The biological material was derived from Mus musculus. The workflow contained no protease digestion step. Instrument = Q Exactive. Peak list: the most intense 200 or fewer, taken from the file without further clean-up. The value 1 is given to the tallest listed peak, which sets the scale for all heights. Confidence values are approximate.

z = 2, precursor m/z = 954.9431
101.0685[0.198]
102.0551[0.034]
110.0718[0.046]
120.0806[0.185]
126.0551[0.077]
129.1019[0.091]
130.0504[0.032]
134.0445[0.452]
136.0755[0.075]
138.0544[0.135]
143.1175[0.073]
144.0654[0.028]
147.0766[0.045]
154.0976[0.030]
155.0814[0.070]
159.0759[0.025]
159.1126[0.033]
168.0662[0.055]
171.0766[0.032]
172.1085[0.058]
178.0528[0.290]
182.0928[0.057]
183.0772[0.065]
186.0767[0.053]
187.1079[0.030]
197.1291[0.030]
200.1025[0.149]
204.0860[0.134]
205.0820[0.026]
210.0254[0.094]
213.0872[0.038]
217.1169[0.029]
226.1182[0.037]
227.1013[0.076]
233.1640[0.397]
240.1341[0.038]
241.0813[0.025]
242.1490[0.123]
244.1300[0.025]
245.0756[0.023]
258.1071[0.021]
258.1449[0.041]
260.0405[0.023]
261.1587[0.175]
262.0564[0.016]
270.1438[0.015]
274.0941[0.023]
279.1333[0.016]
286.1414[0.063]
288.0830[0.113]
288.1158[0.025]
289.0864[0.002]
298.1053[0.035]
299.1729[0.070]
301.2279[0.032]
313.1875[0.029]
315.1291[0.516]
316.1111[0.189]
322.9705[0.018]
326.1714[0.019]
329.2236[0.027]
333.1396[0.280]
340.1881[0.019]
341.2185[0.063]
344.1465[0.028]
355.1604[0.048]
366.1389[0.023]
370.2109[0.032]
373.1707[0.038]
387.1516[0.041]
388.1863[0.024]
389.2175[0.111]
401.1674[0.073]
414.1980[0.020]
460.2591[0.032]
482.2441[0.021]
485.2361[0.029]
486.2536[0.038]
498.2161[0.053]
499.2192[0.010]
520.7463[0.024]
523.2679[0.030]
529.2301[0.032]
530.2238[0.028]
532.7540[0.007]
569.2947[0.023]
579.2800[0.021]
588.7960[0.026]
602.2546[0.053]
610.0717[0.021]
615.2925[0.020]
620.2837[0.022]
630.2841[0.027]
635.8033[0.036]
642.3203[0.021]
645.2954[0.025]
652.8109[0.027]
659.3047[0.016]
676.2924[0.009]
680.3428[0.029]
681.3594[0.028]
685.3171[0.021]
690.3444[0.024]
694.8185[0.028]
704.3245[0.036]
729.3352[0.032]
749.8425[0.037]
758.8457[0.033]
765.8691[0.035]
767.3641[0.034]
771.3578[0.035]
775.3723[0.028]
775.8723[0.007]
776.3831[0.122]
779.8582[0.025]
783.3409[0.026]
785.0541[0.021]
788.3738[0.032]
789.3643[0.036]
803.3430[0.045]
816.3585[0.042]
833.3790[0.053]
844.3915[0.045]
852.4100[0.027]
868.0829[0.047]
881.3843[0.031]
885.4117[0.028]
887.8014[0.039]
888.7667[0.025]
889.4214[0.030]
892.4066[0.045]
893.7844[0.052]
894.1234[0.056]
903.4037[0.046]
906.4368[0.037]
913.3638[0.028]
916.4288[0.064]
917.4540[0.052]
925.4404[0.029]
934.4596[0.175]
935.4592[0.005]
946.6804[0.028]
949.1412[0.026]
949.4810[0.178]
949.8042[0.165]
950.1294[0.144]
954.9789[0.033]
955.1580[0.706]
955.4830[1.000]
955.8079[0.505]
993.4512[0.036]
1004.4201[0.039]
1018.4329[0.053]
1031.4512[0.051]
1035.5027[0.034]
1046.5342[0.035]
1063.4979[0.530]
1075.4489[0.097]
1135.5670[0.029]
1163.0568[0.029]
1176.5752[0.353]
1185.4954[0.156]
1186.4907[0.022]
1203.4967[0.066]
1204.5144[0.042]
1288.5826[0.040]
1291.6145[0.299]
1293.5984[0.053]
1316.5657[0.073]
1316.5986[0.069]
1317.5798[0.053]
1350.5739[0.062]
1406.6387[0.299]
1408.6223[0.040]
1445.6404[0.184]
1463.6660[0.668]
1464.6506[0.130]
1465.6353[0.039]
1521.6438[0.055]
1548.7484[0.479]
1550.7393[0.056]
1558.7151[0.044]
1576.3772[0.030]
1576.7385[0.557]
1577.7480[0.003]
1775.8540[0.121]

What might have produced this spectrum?
FIQAC[+57.0215]RGTELDDGIQAD 99%

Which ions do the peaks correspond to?
  102.0551 imm E
  120.0806 imm F
  134.0445 y1
  159.0759 GT internal
  172.1085 QA-CO internal
  200.1025 QA internal
  205.0820 y2
  233.1640 a2
  242.1490 IQ internal
  261.1587 b2
  286.1414 DGI internal
  288.0830 DDG internal
  288.1158 GTE internal
  289.0864 DDG internal iso1
  299.1729 GIQ internal
  313.1875 IQA internal
  315.1291 y3-H2O
  316.1111 y3-NH3
  333.1396 y3
  344.1465 LDD internal
  370.2109 GIQA internal
  389.2175 b3
  401.1674 LDDG internal
  414.1980 DGIQ internal
  460.2591 b4
  485.2361 y5-H2O
  588.7960 b10++
  620.2837 b5
  645.2954 y12++
  694.8185 b12-H2O++
  776.3831 b6
  779.8582 b14-H2O++
  816.3585 y15-NH3++
  844.3915 b15-NH3++
  916.4288 b8-H2O
  934.4596 b8
  935.4592 b8 iso1
  1035.5027 a9
  1063.4979 b9
  1176.5752 b10
  1291.6145 b11
  1406.6387 b12
  1445.6404 b13-H2O
  1463.6660 b13
  1548.7484 a14
  1558.7151 b14-H2O
  1576.7385 b14
  1577.7480 b14 iso1
  1775.8540 b16

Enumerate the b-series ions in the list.
b2, b3, b4, b5, b6, b8, b9, b10, b11, b12, b13, b14 and b16.

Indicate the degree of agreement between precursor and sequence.
The calculated m/z is 954.9414, so the error is +1.7 ppm.

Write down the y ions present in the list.
y1, y2, y3 and y12.